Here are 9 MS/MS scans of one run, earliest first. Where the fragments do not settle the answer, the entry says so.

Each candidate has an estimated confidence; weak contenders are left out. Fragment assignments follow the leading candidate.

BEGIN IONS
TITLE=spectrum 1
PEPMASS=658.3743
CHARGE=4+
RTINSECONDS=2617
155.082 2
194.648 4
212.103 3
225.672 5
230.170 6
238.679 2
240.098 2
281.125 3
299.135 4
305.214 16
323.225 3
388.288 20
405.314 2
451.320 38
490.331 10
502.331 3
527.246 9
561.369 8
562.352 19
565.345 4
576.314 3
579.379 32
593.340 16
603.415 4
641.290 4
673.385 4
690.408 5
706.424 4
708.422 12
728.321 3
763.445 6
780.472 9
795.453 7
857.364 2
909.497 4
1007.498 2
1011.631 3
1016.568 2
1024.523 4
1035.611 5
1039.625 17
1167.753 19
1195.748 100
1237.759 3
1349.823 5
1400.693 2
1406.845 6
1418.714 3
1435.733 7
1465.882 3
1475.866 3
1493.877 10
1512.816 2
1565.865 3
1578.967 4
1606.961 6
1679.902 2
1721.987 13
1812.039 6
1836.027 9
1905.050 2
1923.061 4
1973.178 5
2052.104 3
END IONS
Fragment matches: 451.320 y1; 579.379 y2; 708.422 y3; 795.453 y4; 909.497 y5; 1024.523 y6; 1435.733 y11; 593.340 b2; 706.424 b3; 763.445 b4; 1195.748 b5; 1349.823 b7; 1406.845 b8; 1493.877 b9; 1606.961 b10; 1721.987 b11; 1836.027 b12; 1923.061 b13; 2052.104 b14; 561.369 y2-H2O; 562.352 y2-NH3; 690.408 y3-H2O; 1007.498 y6-NH3; 1418.714 y11-NH3; 576.314 b2-NH3; 1475.866 b9-H2O; 1905.050 b13-H2O; 405.314 a1; 565.345 a2; 1167.753 a5; 1465.882 a9; 1578.967 a10; 155.082 int. PG; 212.103 int. PGG; 299.135 int. PGGS; 490.331 int. GK[+304.2071]; 527.246 int. PGGSLD; 603.415 int. IGK[+304.2071]; 305.214 cleaved tag
Peptide matches: {"K[+304.2071]C[+57.0215]IGK[+304.2071]PGGSLDNSEQK[+304.2071]": "70%", "[+304.2071]-KC[+57.0215]IGK[+304.2071]PGGSLDNSEQK[+304.2071]": "30%"}

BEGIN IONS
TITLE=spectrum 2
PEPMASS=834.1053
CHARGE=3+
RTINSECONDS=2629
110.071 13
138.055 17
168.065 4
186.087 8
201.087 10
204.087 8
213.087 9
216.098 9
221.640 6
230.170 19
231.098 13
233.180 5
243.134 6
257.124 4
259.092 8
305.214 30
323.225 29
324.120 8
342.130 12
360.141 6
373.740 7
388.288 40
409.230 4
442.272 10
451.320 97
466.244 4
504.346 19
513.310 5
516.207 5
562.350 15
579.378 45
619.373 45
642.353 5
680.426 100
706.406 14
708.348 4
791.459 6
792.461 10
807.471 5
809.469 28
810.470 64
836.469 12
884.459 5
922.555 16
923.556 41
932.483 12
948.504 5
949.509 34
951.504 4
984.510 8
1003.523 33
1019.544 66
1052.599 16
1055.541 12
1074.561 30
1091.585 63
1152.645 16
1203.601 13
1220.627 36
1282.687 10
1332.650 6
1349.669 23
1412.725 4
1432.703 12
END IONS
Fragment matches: 451.320 y1; 579.378 y2; 680.426 y3; 809.469 y4; 922.555 y5; 1152.645 y7; 504.346 b2; 619.373 b3; 706.406 b4; 948.504 b6; 1019.544 b7; 562.350 y2-NH3; 791.459 y4-H2O; 466.244 b6-NH3++; 186.087 int. NA; 201.087 int. AE; 213.087 int. ET-H2O; 216.098 int. SQ; 231.098 int. ET; 243.134 int. EL; 257.124 int. NAA; 259.092 int. EE; 342.130 int. EET-H2O; 360.141 int. EET; 305.214 cleaved tag
Peptide matches: {"K[+304.2071]ADSQNAAEETELETQK[+304.2071]": "98%"}
Formula: C92[13C]14H176N24[15N]4O40
Share of listed intensity explained: 48%

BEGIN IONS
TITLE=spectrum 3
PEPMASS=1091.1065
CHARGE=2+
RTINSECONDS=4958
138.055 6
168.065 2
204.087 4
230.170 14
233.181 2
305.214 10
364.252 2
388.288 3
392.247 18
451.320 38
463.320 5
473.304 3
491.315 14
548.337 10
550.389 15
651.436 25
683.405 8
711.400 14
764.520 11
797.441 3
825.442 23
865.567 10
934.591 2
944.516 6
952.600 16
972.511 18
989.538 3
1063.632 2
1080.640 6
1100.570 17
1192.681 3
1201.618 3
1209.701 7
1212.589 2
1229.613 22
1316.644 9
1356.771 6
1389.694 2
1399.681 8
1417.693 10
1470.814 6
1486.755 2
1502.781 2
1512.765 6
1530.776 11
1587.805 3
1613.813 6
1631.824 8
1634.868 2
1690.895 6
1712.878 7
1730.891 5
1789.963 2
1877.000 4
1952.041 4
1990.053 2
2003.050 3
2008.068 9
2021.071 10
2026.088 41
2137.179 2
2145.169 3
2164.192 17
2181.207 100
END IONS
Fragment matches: 451.320 y1; 550.389 y2; 651.436 y3; 764.520 y4; 865.567 y5; 952.600 y6; 1209.701 y8; 1356.771 y9; 1470.814 y10; 1690.895 y12; 1789.963 y13; 392.247 b1; 491.315 b2; 548.337 b3; 711.400 b4; 825.442 b5; 972.511 b6; 1100.570 b7; 1229.613 b8; 1316.644 b9; 1417.693 b10; 1530.776 b11; 1631.824 b12; 1730.891 b13; 934.591 y6-H2O; 1063.632 y7-H2O; 1192.681 y8-NH3; 473.304 b2-H2O; 1212.589 b8-NH3; 1399.681 b10-H2O; 1512.765 b11-H2O; 1613.813 b12-H2O; 1712.878 b13-H2O; 364.252 a1; 463.320 a2; 683.405 a4; 944.516 a6; 1201.618 a8; 1389.694 a10; 1502.781 a11; 2181.207 precursor; 305.214 cleaved tag
Peptide matches: {"[+304.2071]-SVGYNFQESTLTVK[+304.2071]": "99%"}
Formula: C86[13C]14H159N19[15N]4O30
Share of listed intensity explained: 78%

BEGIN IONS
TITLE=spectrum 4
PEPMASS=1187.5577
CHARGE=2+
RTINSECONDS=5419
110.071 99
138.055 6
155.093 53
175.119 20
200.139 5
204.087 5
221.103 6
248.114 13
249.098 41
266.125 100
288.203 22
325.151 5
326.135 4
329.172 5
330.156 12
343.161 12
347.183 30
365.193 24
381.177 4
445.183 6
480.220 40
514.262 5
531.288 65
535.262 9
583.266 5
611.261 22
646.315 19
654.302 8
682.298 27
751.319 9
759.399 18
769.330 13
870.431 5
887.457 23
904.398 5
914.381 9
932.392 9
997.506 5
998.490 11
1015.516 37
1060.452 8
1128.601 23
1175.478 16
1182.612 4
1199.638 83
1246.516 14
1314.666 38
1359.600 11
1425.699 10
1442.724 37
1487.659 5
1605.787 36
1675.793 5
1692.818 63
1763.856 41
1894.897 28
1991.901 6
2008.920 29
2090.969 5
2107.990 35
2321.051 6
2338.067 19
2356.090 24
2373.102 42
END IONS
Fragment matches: 175.119 y1; 288.203 y2; 531.288 y4; 646.315 y5; 759.399 y6; 887.457 y7; 1015.516 y8; 1128.601 y9; 1199.638 y10; 1314.666 y11; 1442.724 y12; 1605.787 y13; 1692.818 y14; 1763.856 y15; 1894.897 y16; 266.125 b2; 365.193 b3; 480.220 b4; 611.261 b5; 682.298 b6; 769.330 b7; 932.392 b8; 1060.452 b9; 1175.478 b10; 1246.516 b11; 1359.600 b12; 1487.659 b13; 514.262 y4-NH3; 870.431 y7-NH3; 997.506 y8-H2O; 998.490 y8-NH3; 1182.612 y10-NH3; 1425.699 y12-NH3; 1675.793 y14-NH3; 1991.901 y17-H2O; 2090.969 y18-H2O; 248.114 b2-H2O; 249.098 b2-NH3; 347.183 b3-H2O; 751.319 b7-H2O; 914.381 b8-H2O; 583.266 a5; 654.302 a6; 904.398 a8; 343.161 int. QVD; 110.071 immonium H
Peptide matches: {"HQVDMASYQDAIQQLDNELR": "99%"}
Formula: C99H156N30O36S
Share of listed intensity explained: 80%

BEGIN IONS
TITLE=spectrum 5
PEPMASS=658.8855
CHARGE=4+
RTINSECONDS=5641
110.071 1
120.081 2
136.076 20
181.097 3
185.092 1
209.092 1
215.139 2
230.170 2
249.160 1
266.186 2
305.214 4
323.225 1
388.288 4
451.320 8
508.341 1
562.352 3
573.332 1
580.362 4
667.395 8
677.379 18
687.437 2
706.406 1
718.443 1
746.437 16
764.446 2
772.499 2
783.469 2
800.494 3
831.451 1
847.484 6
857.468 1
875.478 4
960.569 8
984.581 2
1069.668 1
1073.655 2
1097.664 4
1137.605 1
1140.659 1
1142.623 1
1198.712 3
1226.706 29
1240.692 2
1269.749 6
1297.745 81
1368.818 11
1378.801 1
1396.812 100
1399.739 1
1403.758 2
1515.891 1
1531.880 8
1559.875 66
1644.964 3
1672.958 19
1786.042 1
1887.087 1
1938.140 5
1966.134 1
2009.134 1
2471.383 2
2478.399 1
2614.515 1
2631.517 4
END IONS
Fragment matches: 451.320 y1; 580.362 y2; 667.395 y3; 764.446 y4; 847.484 y5; 960.569 y6; 1073.655 y7; 800.494 b4; 984.581 b6; 1097.664 b7; 1226.706 b8; 1297.745 b9; 1396.812 b10; 1559.875 b11; 1672.958 b12; 1786.042 b13; 1966.134 b15; 562.352 y2-H2O; 746.437 y4-H2O; 573.332 b2-NH3; 783.469 b4-NH3; 1378.801 b10-H2O; 772.499 a4; 1069.668 a7; 1198.712 a8; 1269.749 a9; 1368.818 a10; 1531.880 a11; 1644.964 a12; 1938.140 a15; 181.097 int. T[-18.0106]P; 185.092 int. PS; 136.076 immonium Y; 305.214 cleaved tag
Peptide matches: {"[+304.2071]-REPLPSLEAVYLIT[-18.0106]PSEK[+304.2071]": "80%", "[+304.2071]-REPLPSLEAVYLITPS[-18.0106]EK[+304.2071]": "5%"}

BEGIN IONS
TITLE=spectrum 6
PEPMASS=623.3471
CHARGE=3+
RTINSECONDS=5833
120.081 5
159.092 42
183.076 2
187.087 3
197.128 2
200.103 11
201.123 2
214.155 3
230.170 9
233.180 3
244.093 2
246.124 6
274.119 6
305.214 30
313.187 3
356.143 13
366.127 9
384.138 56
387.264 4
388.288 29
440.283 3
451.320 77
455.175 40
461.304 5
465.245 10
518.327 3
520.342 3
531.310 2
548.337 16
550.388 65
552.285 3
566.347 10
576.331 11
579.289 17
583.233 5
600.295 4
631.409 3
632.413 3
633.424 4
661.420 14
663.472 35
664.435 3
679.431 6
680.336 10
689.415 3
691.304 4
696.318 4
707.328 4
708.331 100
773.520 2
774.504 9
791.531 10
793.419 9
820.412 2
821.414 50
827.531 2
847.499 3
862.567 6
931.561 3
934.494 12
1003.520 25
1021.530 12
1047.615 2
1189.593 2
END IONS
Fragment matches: 451.320 y1; 548.337 y2; 661.420 y3; 847.499 y4; 1047.615 y6; 465.245 b1; 579.289 b2; 708.331 b3; 821.414 b4; 934.494 b5; 1021.530 b6; 531.310 y2-NH3; 691.304 b3-NH3; 1003.520 b6-H2O; 1189.593 b7-H2O; 680.336 a3; 793.419 a4; 201.123 int. IS; 244.093 int. NE; 246.124 int. SW-CO; 274.119 int. SW; 159.092 immonium W; 305.214 cleaved tag
Peptide matches: {"[+304.2071]-C[+57.0215]NEIISWLD[-18.0106]K[+304.2071]": "90%"}
Formula: C72[13C]14H136N16[15N]4O23S
Share of listed intensity explained: 53%

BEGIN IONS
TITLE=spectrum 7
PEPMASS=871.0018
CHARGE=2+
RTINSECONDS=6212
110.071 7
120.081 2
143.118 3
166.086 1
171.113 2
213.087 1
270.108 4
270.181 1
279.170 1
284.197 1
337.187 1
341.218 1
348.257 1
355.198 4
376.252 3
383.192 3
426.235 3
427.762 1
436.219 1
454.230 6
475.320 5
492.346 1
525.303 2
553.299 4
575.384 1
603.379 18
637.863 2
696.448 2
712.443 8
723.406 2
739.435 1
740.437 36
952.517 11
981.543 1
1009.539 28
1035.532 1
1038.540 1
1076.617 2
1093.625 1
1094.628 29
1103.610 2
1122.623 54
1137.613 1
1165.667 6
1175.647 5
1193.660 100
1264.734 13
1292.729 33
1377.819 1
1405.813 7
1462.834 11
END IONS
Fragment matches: 166.086 y1; 279.170 y2; 376.252 b1; 475.320 b2; 603.379 b3; 740.437 b4; 952.517 b6; 1009.539 b7; 1122.623 b8; 1193.660 b9; 1292.729 b10; 1405.813 b11; 1462.834 b12; 723.406 b4-NH3; 553.299 b8-NH3++; 1175.647 b9-H2O; 637.863 b10-H2O++; 348.257 a1; 575.384 a3; 712.443 a4; 981.543 a7; 1094.628 a8; 1165.667 a9; 1264.734 a10; 1377.819 a11; 143.118 int. GL-CO; 171.113 int. GL; 213.087 int. PD; 270.108 int. PDG; 270.181 int. VLG; 284.197 int. LAV; 341.218 int. GLAV; 383.192 int. PDGL; 454.230 int. PDGLA; 110.071 immonium H; 120.081 immonium F
Peptide matches: {"[+304.2071]-AVQHPDGLAVLGIF": "99%"}
Formula: C75[13C]7H130N18[15N]2O21
Share of listed intensity explained: 95%

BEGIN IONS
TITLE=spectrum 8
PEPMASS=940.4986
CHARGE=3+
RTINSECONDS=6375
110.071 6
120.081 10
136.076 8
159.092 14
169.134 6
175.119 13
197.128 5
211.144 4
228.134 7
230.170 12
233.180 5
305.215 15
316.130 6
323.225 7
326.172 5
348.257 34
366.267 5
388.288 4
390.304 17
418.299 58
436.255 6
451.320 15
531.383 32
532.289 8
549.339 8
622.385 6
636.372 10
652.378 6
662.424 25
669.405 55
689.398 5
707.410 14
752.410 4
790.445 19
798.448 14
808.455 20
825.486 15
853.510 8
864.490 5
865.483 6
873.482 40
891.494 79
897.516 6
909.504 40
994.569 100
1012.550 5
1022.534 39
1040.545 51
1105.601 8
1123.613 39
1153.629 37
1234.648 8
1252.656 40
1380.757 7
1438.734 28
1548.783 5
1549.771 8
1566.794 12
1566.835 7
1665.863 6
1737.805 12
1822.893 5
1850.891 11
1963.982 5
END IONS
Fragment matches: 175.119 y1; 669.405 y6; 798.448 y7; 897.516 y8; 994.569 y9; 1123.613 y10; 1252.656 y11; 1438.734 y12; 1566.794 y13; 1665.863 y14; 436.255 b1; 549.339 b2; 636.372 b3; 707.410 b4; 808.455 b5; 909.504 b6; 1040.545 b7; 1153.629 b8; 1380.757 b10; 1566.835 b11; 652.378 y6-NH3; 1105.601 y10-H2O; 1234.648 y11-H2O; 1548.783 y13-H2O; 1549.771 y13-NH3; 689.398 b4-H2O; 790.445 b5-H2O; 891.494 b6-H2O; 1022.534 b7-H2O; 1012.550 a7; 169.134 int. PV-CO; 197.128 int. PV; 228.134 int. VQ; 316.130 int. WE; 326.172 int. EPV; 159.092 immonium W; 305.215 cleaved tag
Peptide matches: {"[+304.2071]-MLSATTMIVQWEEPVEPNGLIR with an M+1 precursor": "99%"}
Formula: C119[13C]7H205N29[15N]2O37S2
Share of listed intensity explained: 67%

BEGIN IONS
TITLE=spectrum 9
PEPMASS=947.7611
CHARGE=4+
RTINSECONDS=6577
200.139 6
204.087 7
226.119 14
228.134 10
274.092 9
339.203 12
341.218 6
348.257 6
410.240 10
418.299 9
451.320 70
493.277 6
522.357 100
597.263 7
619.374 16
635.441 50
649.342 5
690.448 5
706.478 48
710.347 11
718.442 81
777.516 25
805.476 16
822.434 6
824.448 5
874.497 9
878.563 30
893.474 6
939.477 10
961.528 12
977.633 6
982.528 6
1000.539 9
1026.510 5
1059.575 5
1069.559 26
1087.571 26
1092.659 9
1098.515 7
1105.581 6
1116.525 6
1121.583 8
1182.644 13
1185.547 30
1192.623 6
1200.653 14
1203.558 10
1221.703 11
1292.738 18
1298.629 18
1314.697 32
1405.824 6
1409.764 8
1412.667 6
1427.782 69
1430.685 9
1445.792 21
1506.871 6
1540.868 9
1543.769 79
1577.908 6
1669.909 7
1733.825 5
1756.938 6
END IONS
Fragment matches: 451.320 y1; 522.357 y2; 635.441 y3; 706.478 y4; 777.516 y5; 878.563 y6; 977.633 y7; 1092.659 y8; 1221.703 y9; 1292.738 y10; 1405.824 y11; 1506.871 y12; 1577.908 y13; 418.299 b1; 619.374 b3; 718.442 b4; 805.476 b5; 1116.525 b8; 1203.558 b9; 1430.685 b11; 1543.769 b12; 874.497 b6-H3PO4; 961.528 b7-H3PO4; 1098.515 b8-H2O; 1105.581 b9-H3PO4; 1185.547 b9-H2O; 1298.629 b10-H2O; 1412.667 b11-H2O; 1445.792 b12-H3PO4; 690.448 a4; 200.139 int. IN-CO; 226.119 int. PQ; 228.134 int. IN; 339.203 int. PQL; 341.218 int. INL; 410.240 int. PQLA
Peptide matches: {"[+304.2071]-LSNVSS[+79.9663]SGSINLLESPQLATLAEDVTAALAK[+304.2071]": "80%", "[+304.2071]-LSNVSSS[+79.9663]GSINLLESPQLATLAEDVTAALAK[+304.2071]": "15%"}

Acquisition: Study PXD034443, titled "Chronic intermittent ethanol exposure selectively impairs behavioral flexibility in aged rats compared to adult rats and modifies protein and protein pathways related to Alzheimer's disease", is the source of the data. Species sampled: Rattus norvegicus. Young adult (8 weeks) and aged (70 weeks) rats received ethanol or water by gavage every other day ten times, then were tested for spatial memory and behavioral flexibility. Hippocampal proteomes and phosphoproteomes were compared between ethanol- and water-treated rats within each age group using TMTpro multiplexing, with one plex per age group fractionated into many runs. Recorded for this sample: material: hippocampus; time: young adult (8 weeks old at start); tmt mix: ethanol gavage and water gavage rats; fraction: 7. The digest was prepared with trypsin. Note that the instrument was Q Exactive HF.